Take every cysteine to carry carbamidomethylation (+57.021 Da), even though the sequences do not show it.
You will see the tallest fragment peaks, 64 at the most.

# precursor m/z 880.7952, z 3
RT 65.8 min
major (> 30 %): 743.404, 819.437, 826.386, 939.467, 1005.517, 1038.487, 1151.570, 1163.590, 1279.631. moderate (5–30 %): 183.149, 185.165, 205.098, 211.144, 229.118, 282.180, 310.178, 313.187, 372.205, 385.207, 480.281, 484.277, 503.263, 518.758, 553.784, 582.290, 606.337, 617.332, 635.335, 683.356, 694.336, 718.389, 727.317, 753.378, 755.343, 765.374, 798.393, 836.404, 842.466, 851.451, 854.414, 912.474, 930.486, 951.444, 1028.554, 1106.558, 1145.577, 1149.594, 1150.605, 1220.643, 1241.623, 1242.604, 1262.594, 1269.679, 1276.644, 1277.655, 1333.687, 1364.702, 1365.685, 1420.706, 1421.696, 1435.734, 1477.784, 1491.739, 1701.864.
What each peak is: 310.178 is y(2), 480.281 is y(4), 617.332 is y(5), 718.389 is y(6), 819.437 is y(7), 1005.517 is y(8), 503.263 is y(8)^2, 1106.558 is y(9), 553.784 is y(9)^2, 1163.590 is y(10), 582.290 is y(10)^2, 1276.644 is y(11), 1333.687 is y(12), 1420.706 is y(13), 1491.739 is y(14), 1701.864 is y(16), 851.451 is y(16)^2, 205.098 is b(2), 727.317 is b(7), 826.386 is b(8), 939.467 is b(9), 518.758 is b(10)^2, 1149.594 is b(11), 1220.643 is b(12), 1364.702 is b(14), 1477.784 is b(15), 1145.577 is y(10)-H2O, 798.393 is a(8), 183.149 is int IP-CO, 211.144 is int IP, 282.180 is int PLA, 1277.655 is y(11) iso1
Proposed peptide: GFEAGQHVIPLASGLGTWTTHAVYK
Estimated probability: 0.99
Next best: none
Formula: C122H182N32O34
Theoretical neutral mass: 2639.3496 Da
Bond coverage: 17 of 24
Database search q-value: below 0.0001
Observed mass: 2639.364 Da
Residues whose order the peaks leave open: G1-F2, E3-H7, A22-V23, Y24-K25

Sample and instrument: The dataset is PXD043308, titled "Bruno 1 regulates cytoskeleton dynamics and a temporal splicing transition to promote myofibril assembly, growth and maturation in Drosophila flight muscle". The sample was sourced from Drosophila melanogaster. Protein digestion was performed with trypsin. Acquisition: HCD on Q Exactive HF.